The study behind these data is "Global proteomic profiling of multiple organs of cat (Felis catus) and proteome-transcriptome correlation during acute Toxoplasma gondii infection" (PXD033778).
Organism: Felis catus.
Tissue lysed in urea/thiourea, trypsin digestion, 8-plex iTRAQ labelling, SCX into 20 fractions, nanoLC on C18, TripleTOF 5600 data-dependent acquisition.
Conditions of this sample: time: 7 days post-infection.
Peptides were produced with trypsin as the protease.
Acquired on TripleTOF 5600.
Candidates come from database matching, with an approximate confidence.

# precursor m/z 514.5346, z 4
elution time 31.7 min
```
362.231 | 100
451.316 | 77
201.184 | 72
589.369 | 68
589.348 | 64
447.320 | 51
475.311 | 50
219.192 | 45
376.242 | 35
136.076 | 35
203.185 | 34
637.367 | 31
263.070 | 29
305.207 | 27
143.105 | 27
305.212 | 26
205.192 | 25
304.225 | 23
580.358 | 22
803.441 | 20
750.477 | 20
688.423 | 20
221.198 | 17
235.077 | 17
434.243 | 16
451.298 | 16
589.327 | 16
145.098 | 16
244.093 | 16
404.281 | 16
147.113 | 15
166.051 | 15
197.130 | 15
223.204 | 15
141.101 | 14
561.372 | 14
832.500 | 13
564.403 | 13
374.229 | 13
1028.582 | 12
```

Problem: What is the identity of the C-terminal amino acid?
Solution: Lysine (K)

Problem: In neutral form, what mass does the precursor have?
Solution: The calculation (m/z − 1.00728) × 4 returns 2054.109 Da.

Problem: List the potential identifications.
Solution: (+304.21)-GLNVDQLNM(+15.99)LGEK(+304.21) (prob. 0.99)

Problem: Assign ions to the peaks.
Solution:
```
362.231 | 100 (b1)
451.316 | 77 (y1)
201.184 | 72 (?)
589.369 | 68 (b3)
589.348 | 64 (?)
447.320 | 51 (a2)
475.311 | 50 (b2)
219.192 | 45 (?)
376.242 | 35 (?)
136.076 | 35 (?)
203.185 | 34 (?)
637.367 | 31 (y3)
263.070 | 29 (?)
305.207 | 27 (?)
143.105 | 27 (?)
305.212 | 26 (tag ion)
205.192 | 25 (?)
304.225 | 23 (?)
580.358 | 22 (y2)
803.441 | 20 (b5)
750.477 | 20 (y4)
688.423 | 20 (b4)
221.198 | 17 (?)
235.077 | 17 (?)
434.243 | 16 (?)
451.298 | 16 (?)
589.327 | 16 (?)
145.098 | 16 (?)
244.093 | 16 (?)
404.281 | 16 (?)
147.113 | 15 (?)
166.051 | 15 (?)
197.130 | 15 (?)
223.204 | 15 (?)
141.101 | 14 (?)
561.372 | 14 (a3)
832.500 | 13 (?)
564.403 | 13 (?)
374.229 | 13 (?)
1028.582 | 12 (?)
```

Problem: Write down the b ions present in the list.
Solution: b1, b2, b3, b4 and b5.

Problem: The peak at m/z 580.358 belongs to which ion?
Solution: Peak m/z 580.358 -> y2: the last 2 residues (EK), charge 1+.

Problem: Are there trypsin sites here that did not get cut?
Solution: Count: 0.

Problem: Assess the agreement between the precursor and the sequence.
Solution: m/z (calc) = 514.5396; error = -9.6 ppm.